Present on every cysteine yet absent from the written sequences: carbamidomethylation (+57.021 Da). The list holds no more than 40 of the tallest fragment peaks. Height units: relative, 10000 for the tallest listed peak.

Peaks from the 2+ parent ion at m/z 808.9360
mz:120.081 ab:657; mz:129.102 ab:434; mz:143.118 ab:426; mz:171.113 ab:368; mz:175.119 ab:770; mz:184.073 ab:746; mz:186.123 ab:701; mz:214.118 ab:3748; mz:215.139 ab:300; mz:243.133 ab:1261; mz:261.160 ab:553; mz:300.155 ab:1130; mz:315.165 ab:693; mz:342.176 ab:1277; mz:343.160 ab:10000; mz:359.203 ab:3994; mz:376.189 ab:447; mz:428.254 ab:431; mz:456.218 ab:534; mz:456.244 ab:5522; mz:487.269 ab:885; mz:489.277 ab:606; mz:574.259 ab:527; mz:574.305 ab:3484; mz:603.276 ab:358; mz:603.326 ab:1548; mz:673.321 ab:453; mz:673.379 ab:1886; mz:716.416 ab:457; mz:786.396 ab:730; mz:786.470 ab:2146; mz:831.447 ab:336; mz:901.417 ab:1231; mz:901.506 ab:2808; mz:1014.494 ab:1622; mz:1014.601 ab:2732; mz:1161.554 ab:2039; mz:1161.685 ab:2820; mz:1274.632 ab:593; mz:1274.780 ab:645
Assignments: 175.119 y1 +R, 359.203 y3 +PS, 214.118 b2 +[+43.0058]-GL, 343.160 b3 +E, 456.244 b4 +L, 342.176 y3-17, 186.123 a2, 315.165 a3, 215.139 int(LE-28), 243.133 int(LE), 261.160 int(LF), 120.081 imm F
Sequence: [+43.0058]-GLELFLDLVSQPSR
Match probability: 99%
PTMs: carbamylation on the N-terminus
Calculated monoisotopic mass: 1615.8570 Da
Precursor mass error: +0.3 ppm
Explained intensity: 48%
Bond coverage: 5 of 13

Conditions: The sample derives from Homo sapiens. Sample conditions: clinical group: histologically normal; time: adult; material: frontal cortex; extract: basic reversed-phase peptide fractionation; method: basic reversed-phase fractionation, LTQ Orbitrap Elite; fraction: 22. Protease for the digest: trypsin. The spectra were recorded with HCD fragmentation.